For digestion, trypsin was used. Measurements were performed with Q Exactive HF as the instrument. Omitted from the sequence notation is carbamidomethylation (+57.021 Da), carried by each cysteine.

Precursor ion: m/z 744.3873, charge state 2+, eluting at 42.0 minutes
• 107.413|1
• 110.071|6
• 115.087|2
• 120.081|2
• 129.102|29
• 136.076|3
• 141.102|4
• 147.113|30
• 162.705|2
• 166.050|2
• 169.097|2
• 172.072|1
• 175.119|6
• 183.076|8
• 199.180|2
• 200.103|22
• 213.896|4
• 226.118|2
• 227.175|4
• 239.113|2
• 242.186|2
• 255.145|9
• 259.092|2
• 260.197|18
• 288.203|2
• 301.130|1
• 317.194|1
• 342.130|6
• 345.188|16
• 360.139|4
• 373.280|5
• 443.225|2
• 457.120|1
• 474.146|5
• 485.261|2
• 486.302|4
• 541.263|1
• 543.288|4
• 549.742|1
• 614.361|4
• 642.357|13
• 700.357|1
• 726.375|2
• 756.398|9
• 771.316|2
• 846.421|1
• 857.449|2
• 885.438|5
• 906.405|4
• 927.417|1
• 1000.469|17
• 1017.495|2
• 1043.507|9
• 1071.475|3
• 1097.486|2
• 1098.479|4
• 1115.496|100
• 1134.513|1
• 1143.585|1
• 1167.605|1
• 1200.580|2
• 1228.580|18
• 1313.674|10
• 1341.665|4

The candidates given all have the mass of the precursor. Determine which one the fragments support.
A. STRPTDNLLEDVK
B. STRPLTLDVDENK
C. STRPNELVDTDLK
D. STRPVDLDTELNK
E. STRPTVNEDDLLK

Candidate E. Compare the matched b and y ions: 7 for A, 4 for B, 6 for C, 4 for D and 15 for E.

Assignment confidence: 99%
Labelled peaks:
129.102 → y1-H2O
147.113 → y1
199.180 → int(LL-CO)
227.175 → int(LL)
242.186 → y2-H2O
260.197 → y2
317.194 → a3
345.188 → b3
373.280 → y3
443.225 → b8++
474.146 → int(NEDD)
541.263 → int(PTVNE)
543.288 → b5
549.742 → b10-NH3++
614.361 → a6
642.357 → b6
756.398 → b7
846.421 → y7
857.449 → a8
885.438 → b8
1000.469 → b9
1097.486 → b10-H2O
1098.479 → b10-NH3
1115.496 → b10
1143.585 → y10
1200.580 → a11
1228.580 → b11
1313.674 → a12
1341.665 → b12